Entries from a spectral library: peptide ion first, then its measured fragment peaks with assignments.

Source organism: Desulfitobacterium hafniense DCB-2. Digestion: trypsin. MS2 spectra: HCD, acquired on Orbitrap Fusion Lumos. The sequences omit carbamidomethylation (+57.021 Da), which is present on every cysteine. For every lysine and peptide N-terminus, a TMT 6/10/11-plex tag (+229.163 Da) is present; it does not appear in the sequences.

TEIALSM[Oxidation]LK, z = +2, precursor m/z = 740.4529
120.082 2
136.077 4
173.151 3
175.121 2
175.158 4
176.161 5
178.251 12
186.155 3
188.161 4
226.121 4
230.172 50 tag ion
260.207 3
273.215 3
287.194 4
301.247 4
303.226 6 a_1
331.221 14 b_1
376.279 23 y_1
432.269 11 a_2
460.264 45 b_2
489.364 10 y_2
545.354 12 a_3
546.386 10
572.402 11 y_3-64
573.350 29 b_3
606.314 6
616.392 5 a_4
644.387 42 b_4
658.841 3
659.434 21 y_4-64
673.414 14
686.439 5
687.429 7
699.448 5
708.453 100 prec-64^2
711.370 2
723.432 2 y_4
729.477 5 a_5
732.940 5
757.471 26 b_5
772.518 13 y_5-64
774.497 3
816.509 6 a_6
826.494 6 b_6-18
843.556 17 y_6-64
844.504 16 b_6
873.431 3
874.433 6
909.455 2
909.529 5
927.542 7 b_7-64
956.640 10 y_7-64
1040.626 5 b_8-64
1045.577 2
1058.636 2
1085.683 7 y_8-64
1101.641 2
1186.732 9
1240.756 4
1257.771 17
1258.768 23
1261.774 11
1321.612 2
1322.608 3
Conf.: very high